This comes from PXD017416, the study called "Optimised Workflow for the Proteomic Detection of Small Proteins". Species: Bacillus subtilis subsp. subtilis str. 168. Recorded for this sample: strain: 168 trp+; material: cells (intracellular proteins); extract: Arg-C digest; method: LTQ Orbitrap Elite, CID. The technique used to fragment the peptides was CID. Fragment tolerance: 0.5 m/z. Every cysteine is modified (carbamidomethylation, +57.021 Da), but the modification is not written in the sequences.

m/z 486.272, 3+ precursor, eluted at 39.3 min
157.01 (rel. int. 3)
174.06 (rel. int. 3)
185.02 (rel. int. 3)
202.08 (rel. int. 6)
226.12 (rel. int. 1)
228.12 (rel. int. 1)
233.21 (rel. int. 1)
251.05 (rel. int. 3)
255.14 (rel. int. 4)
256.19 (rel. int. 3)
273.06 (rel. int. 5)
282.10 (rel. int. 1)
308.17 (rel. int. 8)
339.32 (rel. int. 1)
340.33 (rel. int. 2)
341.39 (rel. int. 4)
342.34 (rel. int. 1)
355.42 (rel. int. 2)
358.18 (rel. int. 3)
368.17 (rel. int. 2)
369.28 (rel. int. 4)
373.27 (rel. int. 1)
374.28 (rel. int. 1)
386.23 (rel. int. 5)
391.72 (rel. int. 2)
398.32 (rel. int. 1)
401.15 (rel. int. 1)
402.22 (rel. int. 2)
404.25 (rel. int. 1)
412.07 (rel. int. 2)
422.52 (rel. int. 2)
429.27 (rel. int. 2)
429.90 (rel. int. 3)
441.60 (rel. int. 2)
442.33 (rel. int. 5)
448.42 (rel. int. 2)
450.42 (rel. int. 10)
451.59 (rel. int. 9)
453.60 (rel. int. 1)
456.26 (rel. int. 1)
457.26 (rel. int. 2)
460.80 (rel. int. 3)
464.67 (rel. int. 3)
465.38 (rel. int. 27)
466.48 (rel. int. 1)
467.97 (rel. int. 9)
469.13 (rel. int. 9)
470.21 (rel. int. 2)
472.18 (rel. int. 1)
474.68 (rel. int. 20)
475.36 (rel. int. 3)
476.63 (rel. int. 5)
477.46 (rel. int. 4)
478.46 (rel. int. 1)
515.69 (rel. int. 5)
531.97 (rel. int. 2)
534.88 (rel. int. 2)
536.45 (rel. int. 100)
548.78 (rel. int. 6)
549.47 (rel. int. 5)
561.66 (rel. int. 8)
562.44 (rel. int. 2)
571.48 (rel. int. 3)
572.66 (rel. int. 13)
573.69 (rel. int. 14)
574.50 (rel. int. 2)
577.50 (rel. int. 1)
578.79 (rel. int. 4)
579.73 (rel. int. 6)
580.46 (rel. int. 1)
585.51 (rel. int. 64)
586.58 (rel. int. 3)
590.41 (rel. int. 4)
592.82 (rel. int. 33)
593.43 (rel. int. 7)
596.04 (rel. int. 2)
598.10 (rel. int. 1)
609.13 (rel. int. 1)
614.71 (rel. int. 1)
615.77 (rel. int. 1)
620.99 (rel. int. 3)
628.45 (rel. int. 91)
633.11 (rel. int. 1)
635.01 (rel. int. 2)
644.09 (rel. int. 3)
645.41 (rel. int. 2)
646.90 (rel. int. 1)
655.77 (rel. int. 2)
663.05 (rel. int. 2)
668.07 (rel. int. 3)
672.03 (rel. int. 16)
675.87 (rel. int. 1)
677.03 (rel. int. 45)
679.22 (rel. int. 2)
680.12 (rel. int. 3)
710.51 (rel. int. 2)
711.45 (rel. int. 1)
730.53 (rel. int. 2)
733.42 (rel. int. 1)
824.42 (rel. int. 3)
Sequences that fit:
#1 NSAIPMLDLKNIK	firm
Calculated monoisotopic mass: 1455.8119 Da
Cleavages seen: 4 of 12
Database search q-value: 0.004
Organism: Bacillus subtilis
Precursor neutral mass: 1455.794 Da
Order taken from the database: P5-K13
Fragment annotation: {"a2+": 174.06, "b2+": 202.08, "b3-H2O+": 255.14, "b3+": 273.06, "b4+": 386.23, "b5-H2O+": 465.38, "b5-H2O+ iso1": 466.48, "b9-H2O++": 469.13, "y9++": 536.45, "y10++": 592.82, "y11++": 628.45, "y12++": 672.03}